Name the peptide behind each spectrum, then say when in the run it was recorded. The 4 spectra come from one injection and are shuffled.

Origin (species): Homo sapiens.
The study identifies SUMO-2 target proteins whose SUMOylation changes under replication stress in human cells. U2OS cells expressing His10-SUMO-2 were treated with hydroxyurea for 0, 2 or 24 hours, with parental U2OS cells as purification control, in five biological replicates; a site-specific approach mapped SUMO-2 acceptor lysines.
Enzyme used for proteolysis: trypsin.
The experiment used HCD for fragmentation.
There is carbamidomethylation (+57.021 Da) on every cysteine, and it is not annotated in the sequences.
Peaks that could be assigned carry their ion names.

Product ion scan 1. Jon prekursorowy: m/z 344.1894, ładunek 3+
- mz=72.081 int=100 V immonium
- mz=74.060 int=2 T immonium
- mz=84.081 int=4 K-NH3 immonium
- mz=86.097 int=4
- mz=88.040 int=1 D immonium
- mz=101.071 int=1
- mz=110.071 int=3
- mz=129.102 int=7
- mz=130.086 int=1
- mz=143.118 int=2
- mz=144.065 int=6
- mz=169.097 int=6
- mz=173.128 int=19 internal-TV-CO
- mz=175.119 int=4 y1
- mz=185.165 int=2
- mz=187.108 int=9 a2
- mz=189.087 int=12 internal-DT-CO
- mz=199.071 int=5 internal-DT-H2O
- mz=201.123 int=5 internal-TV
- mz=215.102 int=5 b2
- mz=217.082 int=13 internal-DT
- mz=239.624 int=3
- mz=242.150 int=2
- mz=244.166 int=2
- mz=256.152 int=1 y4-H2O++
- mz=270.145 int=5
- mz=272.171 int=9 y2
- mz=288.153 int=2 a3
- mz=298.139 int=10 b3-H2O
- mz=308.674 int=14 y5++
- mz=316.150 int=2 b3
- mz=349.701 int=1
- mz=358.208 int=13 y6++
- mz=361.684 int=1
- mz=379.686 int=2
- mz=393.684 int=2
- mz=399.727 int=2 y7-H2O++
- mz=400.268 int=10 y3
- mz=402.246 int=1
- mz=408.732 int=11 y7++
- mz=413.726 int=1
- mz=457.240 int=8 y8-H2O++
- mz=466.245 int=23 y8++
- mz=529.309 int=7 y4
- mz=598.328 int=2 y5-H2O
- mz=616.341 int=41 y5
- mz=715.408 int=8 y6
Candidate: VDTVSEKPR
Posterior probability: 99%
Eluted at 11.0 min

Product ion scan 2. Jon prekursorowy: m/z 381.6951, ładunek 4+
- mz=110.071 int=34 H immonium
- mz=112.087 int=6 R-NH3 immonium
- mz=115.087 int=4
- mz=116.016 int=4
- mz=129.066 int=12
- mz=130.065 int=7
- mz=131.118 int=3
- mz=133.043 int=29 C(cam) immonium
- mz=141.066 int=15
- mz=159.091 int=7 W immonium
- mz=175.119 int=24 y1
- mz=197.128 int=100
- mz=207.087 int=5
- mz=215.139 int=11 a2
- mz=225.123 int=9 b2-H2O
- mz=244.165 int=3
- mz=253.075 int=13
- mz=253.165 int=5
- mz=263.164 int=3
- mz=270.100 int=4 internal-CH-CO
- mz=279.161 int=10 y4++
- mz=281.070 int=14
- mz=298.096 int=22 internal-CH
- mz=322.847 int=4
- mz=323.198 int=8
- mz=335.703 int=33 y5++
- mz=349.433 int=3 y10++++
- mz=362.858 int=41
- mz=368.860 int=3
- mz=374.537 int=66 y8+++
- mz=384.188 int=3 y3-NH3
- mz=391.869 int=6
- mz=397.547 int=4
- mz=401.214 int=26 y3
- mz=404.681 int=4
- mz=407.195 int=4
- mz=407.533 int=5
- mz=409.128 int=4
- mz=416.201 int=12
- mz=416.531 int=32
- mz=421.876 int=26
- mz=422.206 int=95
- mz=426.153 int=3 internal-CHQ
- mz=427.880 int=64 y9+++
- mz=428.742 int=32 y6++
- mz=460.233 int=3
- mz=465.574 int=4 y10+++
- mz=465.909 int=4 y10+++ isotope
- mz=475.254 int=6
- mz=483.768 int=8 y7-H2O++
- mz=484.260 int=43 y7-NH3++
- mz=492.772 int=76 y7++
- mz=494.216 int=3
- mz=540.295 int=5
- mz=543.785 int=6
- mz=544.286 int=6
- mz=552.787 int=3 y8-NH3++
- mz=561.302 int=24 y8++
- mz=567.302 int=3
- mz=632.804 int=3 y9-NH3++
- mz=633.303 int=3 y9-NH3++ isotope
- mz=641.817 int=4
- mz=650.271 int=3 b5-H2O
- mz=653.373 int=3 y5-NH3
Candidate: ELCHQWLRPER
Posterior probability: 99%
Eluted at 33.3 min

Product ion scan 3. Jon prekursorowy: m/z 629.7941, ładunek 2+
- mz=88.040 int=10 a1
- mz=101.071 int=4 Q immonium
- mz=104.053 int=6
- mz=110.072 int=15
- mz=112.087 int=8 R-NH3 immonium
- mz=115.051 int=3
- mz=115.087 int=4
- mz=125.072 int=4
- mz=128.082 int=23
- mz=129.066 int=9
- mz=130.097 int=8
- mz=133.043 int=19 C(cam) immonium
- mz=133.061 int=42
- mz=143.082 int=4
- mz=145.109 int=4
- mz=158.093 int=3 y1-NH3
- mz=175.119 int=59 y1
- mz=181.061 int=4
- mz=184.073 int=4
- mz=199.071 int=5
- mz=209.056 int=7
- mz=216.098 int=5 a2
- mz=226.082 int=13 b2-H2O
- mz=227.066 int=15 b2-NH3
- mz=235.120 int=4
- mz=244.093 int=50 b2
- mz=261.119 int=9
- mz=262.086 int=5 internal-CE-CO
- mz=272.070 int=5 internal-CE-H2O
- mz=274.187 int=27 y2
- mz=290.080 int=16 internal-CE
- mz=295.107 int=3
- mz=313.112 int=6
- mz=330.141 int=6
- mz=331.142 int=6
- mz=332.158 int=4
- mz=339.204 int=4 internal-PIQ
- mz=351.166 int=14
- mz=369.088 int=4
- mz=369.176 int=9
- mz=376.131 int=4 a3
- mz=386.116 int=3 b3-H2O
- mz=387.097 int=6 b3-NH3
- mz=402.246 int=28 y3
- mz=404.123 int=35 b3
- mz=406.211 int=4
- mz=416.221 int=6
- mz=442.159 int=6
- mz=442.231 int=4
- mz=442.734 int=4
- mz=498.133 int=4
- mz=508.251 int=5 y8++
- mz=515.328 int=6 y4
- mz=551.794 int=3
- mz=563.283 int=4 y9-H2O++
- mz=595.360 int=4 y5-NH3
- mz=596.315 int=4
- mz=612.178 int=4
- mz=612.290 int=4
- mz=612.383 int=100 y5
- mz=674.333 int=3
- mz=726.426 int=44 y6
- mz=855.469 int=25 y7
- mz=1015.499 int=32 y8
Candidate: DQCENPIQVR
Posterior probability: 99%
Eluted at 31.4 min

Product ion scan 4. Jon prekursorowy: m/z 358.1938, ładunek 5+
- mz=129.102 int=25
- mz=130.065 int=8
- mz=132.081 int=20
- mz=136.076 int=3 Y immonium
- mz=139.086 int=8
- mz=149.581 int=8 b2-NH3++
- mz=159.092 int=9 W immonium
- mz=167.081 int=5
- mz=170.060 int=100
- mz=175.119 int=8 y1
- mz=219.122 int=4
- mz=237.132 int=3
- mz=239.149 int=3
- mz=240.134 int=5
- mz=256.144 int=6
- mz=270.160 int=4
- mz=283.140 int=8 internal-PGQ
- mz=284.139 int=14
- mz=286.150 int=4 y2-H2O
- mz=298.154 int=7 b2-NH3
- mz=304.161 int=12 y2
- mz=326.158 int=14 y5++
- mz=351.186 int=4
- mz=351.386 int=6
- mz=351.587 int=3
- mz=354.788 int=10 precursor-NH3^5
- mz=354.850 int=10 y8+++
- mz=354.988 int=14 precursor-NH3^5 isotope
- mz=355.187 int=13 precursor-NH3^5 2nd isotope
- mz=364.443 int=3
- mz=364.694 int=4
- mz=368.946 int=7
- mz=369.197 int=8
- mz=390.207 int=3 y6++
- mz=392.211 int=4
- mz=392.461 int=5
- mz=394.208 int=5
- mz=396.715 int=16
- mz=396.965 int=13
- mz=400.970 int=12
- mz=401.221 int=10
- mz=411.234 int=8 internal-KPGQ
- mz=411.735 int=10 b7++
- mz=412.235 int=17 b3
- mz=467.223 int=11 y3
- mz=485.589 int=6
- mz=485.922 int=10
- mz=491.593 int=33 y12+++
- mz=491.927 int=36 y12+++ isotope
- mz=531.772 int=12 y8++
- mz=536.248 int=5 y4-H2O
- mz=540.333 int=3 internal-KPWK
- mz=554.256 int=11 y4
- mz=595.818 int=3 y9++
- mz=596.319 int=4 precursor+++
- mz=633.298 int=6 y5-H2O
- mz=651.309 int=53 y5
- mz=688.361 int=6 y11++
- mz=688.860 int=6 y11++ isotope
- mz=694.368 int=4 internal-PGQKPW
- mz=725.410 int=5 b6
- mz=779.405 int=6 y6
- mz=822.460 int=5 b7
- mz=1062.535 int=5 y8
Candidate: WKPGQKPWKPSYER
Posterior probability: 99%
Eluted at 29.5 min